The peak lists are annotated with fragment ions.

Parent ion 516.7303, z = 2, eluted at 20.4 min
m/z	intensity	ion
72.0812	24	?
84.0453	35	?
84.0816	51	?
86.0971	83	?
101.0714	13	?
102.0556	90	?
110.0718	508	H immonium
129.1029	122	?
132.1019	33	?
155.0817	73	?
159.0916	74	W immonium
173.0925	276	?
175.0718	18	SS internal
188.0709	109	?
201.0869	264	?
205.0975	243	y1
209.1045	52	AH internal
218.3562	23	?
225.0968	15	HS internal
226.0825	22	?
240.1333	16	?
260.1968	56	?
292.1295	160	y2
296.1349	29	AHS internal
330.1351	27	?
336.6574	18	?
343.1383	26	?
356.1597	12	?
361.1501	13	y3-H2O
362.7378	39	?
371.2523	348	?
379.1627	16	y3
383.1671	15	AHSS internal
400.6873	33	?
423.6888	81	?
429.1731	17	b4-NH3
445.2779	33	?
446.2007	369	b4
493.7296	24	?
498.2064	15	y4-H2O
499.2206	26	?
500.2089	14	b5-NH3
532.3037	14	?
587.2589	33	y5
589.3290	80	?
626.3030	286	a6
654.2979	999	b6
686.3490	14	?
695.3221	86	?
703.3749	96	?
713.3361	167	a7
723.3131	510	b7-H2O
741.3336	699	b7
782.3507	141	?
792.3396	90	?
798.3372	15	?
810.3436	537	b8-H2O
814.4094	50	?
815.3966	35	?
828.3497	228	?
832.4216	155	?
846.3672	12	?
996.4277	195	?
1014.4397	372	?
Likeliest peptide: RSSDAHSSW (high, 99%)
Modifications: none; Theoretical neutral mass: 1031.4421 Da; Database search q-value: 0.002; Protein match: RNA-binding motif protein, X-linked 2 (RBMX2, Q9Y388); Taxon: Homo sapiens; Precursor neutral mass: 1031.446 Da

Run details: Sample species: Homo sapiens. Sample details: extract: MHC class I immunoprecipitated peptides. No protease step here; the peptides were measured undigested. Instrument used: orbitrap.